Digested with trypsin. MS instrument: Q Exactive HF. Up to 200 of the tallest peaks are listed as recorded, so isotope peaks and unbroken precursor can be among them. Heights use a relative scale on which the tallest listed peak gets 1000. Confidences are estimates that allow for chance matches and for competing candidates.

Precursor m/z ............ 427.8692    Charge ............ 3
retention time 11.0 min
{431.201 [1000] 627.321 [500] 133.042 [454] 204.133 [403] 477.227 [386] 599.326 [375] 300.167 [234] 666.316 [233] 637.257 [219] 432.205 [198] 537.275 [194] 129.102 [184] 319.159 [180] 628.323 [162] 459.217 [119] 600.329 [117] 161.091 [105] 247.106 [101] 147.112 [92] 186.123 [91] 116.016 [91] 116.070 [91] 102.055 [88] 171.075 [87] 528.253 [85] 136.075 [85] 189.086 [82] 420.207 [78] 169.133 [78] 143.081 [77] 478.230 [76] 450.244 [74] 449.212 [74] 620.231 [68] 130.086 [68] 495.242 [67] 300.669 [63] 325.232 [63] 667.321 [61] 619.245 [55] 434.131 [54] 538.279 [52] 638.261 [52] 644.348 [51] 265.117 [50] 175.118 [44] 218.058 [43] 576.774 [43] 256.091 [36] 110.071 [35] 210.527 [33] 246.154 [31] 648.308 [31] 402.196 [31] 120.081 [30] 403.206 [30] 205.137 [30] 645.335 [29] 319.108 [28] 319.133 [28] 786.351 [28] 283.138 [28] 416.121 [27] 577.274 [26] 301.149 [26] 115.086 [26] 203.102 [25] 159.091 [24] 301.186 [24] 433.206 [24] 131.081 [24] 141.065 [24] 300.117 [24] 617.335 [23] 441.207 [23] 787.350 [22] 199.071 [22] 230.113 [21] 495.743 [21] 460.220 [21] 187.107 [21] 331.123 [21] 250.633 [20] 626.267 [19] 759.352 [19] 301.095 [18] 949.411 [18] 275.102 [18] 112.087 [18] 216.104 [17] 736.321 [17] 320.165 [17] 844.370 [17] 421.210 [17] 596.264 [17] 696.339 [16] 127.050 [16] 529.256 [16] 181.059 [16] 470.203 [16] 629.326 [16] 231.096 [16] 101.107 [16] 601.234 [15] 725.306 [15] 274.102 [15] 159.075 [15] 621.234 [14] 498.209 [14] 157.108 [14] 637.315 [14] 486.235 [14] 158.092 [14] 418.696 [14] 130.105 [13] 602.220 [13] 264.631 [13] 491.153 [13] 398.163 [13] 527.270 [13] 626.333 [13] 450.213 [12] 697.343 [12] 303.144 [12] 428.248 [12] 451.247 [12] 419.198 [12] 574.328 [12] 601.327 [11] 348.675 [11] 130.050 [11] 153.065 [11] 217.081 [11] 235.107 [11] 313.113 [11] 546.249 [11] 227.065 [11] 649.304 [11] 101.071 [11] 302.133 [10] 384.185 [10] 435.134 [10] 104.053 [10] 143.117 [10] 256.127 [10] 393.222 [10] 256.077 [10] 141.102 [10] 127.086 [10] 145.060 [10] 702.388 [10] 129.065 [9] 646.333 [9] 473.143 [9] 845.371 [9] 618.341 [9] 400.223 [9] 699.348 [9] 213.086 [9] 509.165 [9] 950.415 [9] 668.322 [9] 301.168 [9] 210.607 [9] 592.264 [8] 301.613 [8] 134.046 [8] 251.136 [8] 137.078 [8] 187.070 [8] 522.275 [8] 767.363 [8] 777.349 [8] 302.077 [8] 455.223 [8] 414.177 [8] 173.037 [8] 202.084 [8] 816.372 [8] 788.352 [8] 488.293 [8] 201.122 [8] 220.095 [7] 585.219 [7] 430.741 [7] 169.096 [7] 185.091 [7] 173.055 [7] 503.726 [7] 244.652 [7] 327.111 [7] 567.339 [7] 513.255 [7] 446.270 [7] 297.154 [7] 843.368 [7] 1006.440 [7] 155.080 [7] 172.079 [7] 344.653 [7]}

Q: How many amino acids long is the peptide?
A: Its length is 11 residues.

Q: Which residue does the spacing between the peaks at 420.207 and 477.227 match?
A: Taking the difference yields 57.020, in agreement with glycine (G), residue mass 57.021.

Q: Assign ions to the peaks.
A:
m/z 147.11: y1 +K
m/z 204.13: y2 +G
m/z 319.16: y3 +D
m/z 420.21: y4 +T
m/z 210.61: y4++
m/z 477.23: y5 +G
m/z 637.26: y6 +C(cam)
m/z 319.13: y6++
m/z 736.32: y7 +V
m/z 495.24: y9++ +RP
m/z 576.77: y10++ +Y
m/z 449.21: b3 +EYR
m/z 645.34: b5 +PV
m/z 129.10: y1-H2O
m/z 130.09: y1-NH3
m/z 186.12: y2-H2O
m/z 187.11: y2-NH3
m/z 301.15: y3-H2O
m/z 302.13: y3-NH3
m/z 402.20: y4-H2O
m/z 459.22: y5-H2O
m/z 230.11: y5-H2O++
m/z 619.25: y6-H2O
m/z 620.23: y6-NH3
m/z 486.24: y9-H2O++
m/z 275.10: b2-H2O
m/z 431.20: b3-H2O
m/z 216.10: b3-H2O++
m/z 528.25: b4-H2O
m/z 264.63: b4-H2O++
m/z 627.32: b5-H2O
m/z 844.37: b7-H2O
m/z 102.06: a1
m/z 265.12: a2
m/z 617.34: a5
m/z 131.08: int(GT-CO)
m/z 141.07: int(GT-H2O)
m/z 145.06: int(DG-CO)
m/z 159.08: int(GT)
m/z 173.06: int(DG)
m/z 189.09: int(TD-CO)
m/z 199.07: int(TD-H2O)
m/z 217.08: int(TD)
m/z 218.06: int(C(cam)G)
m/z 256.09: int(GTD-H2O)
m/z 274.10: int(GTD)
m/z 301.10: int(C(cam)GT-H2O)
m/z 319.11: int(C(cam)GT)
m/z 331.12: int(GTDG)
m/z 414.18: int(PVC(cam)G)
m/z 434.13: int(C(cam)GTD)
m/z 513.26: int(RPVC(cam))
m/z 101.11: K immonium
m/z 112.09: R-NH3 immonium
m/z 133.04: C(cam) immonium
m/z 136.08: Y immonium
m/z 130.11: y1-H2O 13C
m/z 134.05: C(cam) immonium 13C
m/z 137.08: Y immonium 13C
m/z 205.14: y2 13C
m/z 320.17: y3 13C
m/z 421.21: y4 13C
m/z 432.21: b3-H2O 13C
m/z 433.21: b3-H2O 13C2
m/z 435.13: int(C(cam)GTD) 13C
m/z 450.21: b3 13C
m/z 460.22: y5-H2O 13C
m/z 478.23: y5 13C
m/z 495.74: y9++ 13C
m/z 529.26: b4-H2O 13C
m/z 577.27: y10++ 13C
m/z 618.34: a5 13C
m/z 621.23: y6-NH3 13C
m/z 628.32: b5-H2O 13C
m/z 629.33: b5-H2O 13C2
m/z 638.26: y6 13C
m/z 646.33: b5 13C
m/z 845.37: b7-H2O 13C

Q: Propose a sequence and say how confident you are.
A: EYRPVC(cam)GTDGK (prob. 0.99)

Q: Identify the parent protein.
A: Neurogenic locus notch homolog protein 1-like isoform X1 (LOC116305499, A0A6P8IW82, Actinia tenebrosa), residues 1895 to 1905.

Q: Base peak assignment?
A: m/z 431.201, ion b3-H2O, the first 3 residues (EYR), charge 1+ after loss of water.

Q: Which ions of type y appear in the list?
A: y1, y2, y3, y4, y5, y6, y7, y9 and y10.